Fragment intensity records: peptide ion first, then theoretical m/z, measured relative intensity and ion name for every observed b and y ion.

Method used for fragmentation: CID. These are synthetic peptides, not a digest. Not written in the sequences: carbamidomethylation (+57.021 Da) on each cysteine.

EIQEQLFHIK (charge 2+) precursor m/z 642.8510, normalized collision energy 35
243.134 5 b2
260.197 18 y2
329.208 2 y5^2+
371.193 8 b3
393.237 1 y6^2+
397.256 48 y3
457.758 4 y7^2+
500.235 10 b4
513.256 80 b8^2+
521.788 53 y8^2+
544.324 100 y4
569.798 4 b9^2+
578.330 23 y9^2+
628.294 15 b5
657.408 51 y5
741.378 27 b6
785.467 51 y6
888.446 14 b7
914.509 79 y7
1025.505 36 b8
1042.568 43 y8
1138.589 32 b9

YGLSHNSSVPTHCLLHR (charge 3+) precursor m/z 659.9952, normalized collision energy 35
221.092 6 b2
312.178 9 y2
334.176 5 b3
336.659 2 b6^2+
380.175 1 b7^2+
418.221 26 y6^2+
421.208 4 b4
425.262 10 y3
468.745 5 y7^2+
473.225 14 b9^2+
517.272 100 y8^2+
521.751 2 b10^2+
538.346 21 y4
558.267 19 b5
566.806 14 y9^2+
572.275 4 b11^2+
610.322 14 y10^2+
640.805 20 b12^2+
653.838 50 y11^2+
672.310 6 b6
698.377 29 y5
710.859 48 y12^2+
720.820 8 b13^2+
759.342 8 b7
777.362 9 b14^2+
779.389 39 y13^2+
822.905 56 y14^2+
833.904 12 b15^2+
835.436 15 y6
846.374 11 b8
879.447 10 y15^2+
902.433 24 b16^2+
907.958 5 y16^2+
936.483 9 y7
945.442 34 b9
1033.536 26 y8
1042.495 1 b10
1132.604 4 y9
1143.543 5 b11

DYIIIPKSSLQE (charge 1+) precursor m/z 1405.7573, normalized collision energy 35
505.266 7 b4
618.350 5 b5
691.362 2 y6
788.415 100 y7
901.499 15 y8
930.529 6 b8
1014.583 7 y9
1017.562 3 b9
1127.667 3 y10
1130.646 5 b10
1258.704 8 b11
1290.730 20 y11

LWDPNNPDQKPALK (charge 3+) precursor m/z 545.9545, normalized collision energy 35
300.171 20 b2
415.198 10 b3
448.764 2 y8^2+
562.807 1 y10^2+
611.333 37 y11^2+
668.846 100 y12^2+
761.886 19 y13^2+
952.416 1 b8

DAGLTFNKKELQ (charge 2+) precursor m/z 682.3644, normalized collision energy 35
244.093 23 b3
260.160 10 y2
357.177 9 b4
453.756 3 y7^2+
458.225 9 b5
488.267 2 b9^2+
504.280 24 y8^2+
517.298 14 y4
552.788 12 b10^2+
560.822 11 y9^2+
589.332 43 y10^2+
605.293 3 b6
609.330 59 b11^2+
624.851 100 y11^2+
645.393 11 y5
719.336 3 b7
759.436 20 y6
847.431 4 b8
906.504 35 y7
975.526 15 b9
1007.552 47 y8
1104.568 18 b10
1120.636 1 y9
1177.658 2 y10
1217.652 25 b11